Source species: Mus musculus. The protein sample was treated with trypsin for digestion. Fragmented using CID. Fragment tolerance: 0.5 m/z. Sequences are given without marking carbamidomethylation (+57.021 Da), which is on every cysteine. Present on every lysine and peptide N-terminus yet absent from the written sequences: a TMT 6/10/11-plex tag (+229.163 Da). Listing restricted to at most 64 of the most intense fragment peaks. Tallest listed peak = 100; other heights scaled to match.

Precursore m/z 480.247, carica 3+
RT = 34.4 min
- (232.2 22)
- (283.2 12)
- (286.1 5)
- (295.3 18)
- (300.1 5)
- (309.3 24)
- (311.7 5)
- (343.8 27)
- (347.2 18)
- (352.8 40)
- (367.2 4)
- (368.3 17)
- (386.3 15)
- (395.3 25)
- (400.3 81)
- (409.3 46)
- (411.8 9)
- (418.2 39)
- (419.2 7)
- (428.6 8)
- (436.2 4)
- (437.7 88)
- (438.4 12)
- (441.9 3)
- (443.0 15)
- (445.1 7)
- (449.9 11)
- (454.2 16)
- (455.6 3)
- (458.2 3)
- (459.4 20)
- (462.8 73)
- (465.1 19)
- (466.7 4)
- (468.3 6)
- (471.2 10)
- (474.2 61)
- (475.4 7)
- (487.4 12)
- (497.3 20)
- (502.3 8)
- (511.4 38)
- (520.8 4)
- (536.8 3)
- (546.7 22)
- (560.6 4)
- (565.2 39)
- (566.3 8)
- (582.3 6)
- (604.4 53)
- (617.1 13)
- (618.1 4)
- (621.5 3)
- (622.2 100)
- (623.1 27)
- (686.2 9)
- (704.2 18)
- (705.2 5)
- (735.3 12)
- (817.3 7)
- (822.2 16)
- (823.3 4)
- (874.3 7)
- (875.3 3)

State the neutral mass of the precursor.
1437.719 Da, i.e. (m/z − 1.00728) × 3.

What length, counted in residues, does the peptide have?
Number of residues: 11.

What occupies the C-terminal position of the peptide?
Arginine, i.e. R.

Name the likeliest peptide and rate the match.
#1 HSYSLGFADGR (confidence 0.99)

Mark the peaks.
  232.2 y2
  283.2 y5 2+
  309.3 b3 2+
  311.7 y6 2+
  347.2 y3
  352.8 b4 2+
  367.2 b1
  368.3 y7 2+
  400.3 b5-H2O 2+
  409.3 b5 2+
  411.8 y8 2+
  418.2 y4
  419.2 y4 M+1
  436.2 b2-H2O
  437.7 b6 2+
  454.2 b2
  474.2 p-H2O 3+
  502.3 b7-H2O 2+
  511.4 b7 2+
  536.8 y10 2+
  546.7 b8 2+
  565.2 y5
  566.3 y5 M+1
  604.4 b9 2+
  617.1 b3
  618.1 b3 M+1
  622.2 y6
  623.1 y6 M+1
  686.2 b4-H2O
  704.2 b4
  705.2 b4 M+1
  735.3 y7
  817.3 b5
  822.2 y8
  823.3 y8 M+1
  874.3 b6
  875.3 b6 M+1

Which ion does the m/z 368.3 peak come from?
The peak at m/z 368.3 is y7 2+: the last 7 residues (LGFADGR), charge 2+.